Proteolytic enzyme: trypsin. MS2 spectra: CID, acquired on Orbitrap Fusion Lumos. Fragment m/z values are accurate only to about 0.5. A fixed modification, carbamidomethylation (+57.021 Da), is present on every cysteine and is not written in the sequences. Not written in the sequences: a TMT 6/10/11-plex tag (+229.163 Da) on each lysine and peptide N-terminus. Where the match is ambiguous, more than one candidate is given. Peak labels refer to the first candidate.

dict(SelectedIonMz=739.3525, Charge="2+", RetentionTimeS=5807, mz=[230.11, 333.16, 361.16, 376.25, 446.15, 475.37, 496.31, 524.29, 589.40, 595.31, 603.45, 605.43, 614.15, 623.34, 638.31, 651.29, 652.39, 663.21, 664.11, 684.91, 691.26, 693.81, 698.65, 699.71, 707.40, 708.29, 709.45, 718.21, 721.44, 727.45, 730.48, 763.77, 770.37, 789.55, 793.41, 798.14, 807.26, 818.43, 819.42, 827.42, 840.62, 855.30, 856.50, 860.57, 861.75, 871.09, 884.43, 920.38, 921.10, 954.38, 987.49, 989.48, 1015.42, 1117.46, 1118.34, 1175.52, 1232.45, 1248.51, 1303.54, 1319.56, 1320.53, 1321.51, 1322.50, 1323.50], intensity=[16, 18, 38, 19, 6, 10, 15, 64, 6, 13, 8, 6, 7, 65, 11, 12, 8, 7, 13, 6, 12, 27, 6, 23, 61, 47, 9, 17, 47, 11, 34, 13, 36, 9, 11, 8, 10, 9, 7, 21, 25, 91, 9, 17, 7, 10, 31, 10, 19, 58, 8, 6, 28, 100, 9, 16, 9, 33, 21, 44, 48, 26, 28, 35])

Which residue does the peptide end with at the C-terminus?
Arginine [R].

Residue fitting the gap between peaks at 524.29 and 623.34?
The gap amounts to 99.05; the matching residue is valine (V) at residue mass 99.07.

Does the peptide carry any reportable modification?
None to report.

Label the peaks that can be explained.
333.16 (a1) | 361.16 (b1) | 446.15 (y4-17) | 496.31 (a2) | 524.29 (b2) | 595.31 (a3) | 605.43 (b3-18) | 623.34 (b3) | 651.29 (y6) | 691.26 (y7-17) | 708.29 (y7) | 709.45 (y7 M+1) | 730.48 (precursor-18^2) | 770.37 (b4) | 827.42 (b5) | 855.30 (y8) | 856.50 (y8 M+1) | 884.43 (b6) | 954.38 (y9) | 987.49 (a7) | 1015.42 (b7) | 1117.46 (y10) | 1118.34 (y10 M+1) | 1175.52 (b8) | 1232.45 (b9) | 1303.54 (b10)

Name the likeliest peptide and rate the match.
MYVFGGMCGAR
Match confidence: near certain

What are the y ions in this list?
y6, y7, y8, y9 and y10.